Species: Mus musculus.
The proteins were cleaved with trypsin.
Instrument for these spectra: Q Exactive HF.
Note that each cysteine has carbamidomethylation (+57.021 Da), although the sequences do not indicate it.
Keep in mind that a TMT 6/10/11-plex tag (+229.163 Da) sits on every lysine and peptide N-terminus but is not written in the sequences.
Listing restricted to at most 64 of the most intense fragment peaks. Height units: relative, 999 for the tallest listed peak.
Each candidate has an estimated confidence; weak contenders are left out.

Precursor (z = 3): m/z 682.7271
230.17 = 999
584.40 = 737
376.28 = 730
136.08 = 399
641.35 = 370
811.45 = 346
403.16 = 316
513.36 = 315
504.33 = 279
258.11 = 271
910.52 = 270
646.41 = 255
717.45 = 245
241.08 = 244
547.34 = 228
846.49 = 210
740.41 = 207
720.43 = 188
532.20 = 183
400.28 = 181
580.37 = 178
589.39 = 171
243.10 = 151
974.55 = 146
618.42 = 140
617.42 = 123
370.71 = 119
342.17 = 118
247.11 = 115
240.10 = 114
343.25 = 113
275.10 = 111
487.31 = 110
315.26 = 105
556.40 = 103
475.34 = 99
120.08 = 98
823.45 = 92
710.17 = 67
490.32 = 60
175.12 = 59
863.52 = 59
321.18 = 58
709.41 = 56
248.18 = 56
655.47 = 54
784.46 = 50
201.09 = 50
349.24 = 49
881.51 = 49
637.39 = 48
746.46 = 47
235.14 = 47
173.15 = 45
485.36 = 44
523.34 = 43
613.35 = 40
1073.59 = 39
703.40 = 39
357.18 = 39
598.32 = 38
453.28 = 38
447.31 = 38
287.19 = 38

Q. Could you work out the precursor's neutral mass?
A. From (m/z − 1.00728) × 3 we get 2045.159 Da.

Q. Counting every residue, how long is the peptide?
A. The peptide has 14 residues.

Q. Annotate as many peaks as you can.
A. y1+ +K 376.28, y2+ +Q 504.33, y3+ +I 617.42, y4+ +E 746.46, b1+ +G 287.19, b4+ +PQE 641.35, b5+ +V 740.41, b6+ +A 811.45, b7+ +V 910.52, b8+ +Y 1073.59, y12-NH3++ 823.45, a4+ 613.35, int QEV 357.18, imm Y 136.08, whole tag 230.17

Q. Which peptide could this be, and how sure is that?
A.
1. GPQEVAVYVQEIQK, probability 99%